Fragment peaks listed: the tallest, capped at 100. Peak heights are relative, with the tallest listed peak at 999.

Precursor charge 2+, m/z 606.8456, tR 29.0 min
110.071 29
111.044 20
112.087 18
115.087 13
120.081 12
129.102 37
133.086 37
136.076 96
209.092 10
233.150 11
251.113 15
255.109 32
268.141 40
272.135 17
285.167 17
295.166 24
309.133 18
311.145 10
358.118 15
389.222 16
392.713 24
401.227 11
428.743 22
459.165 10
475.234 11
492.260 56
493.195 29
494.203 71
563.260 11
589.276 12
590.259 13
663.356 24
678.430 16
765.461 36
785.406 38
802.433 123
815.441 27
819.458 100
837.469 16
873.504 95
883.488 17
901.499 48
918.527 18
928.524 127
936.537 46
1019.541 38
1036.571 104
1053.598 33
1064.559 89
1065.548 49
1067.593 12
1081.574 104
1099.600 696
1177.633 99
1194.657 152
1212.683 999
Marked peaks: immonium R-NH3 (112.087), immonium Y (136.076), b2-NH3 (268.141), b2 (285.167), y2 (295.166), b6-H2O²⁺ (401.227), b5 (663.356), y5 (678.430), y6 (765.461), b6-NH3 (802.433), b6 (819.458), b7-NH3 (901.499), b7 (918.527), y7 (928.524), b8-NH3 (1064.559), y8-NH3 (1067.593), parent (1212.683)
Peptide: QRYSKRVYI (prob. 99%)
Monoisotopic mass: 1211.6775 Da
Error: -0.7 ppm
Share of listed intensity explained: 47%
Backbone bonds with an ion: 6 of 8
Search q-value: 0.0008
Taxon: Homo sapiens
Observed mass: 1211.677 Da

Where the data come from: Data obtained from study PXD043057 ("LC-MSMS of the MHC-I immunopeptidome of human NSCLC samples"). The sample derives from Homo sapiens. Conditions of this sample: material: lung tumor tissue; clinical group: non-small cell lung carcinoma; extract: MHC class I immunoprecipitation (W6/32), eluted peptides. The samples were not digested with a protease. Instrument used: orbitrap.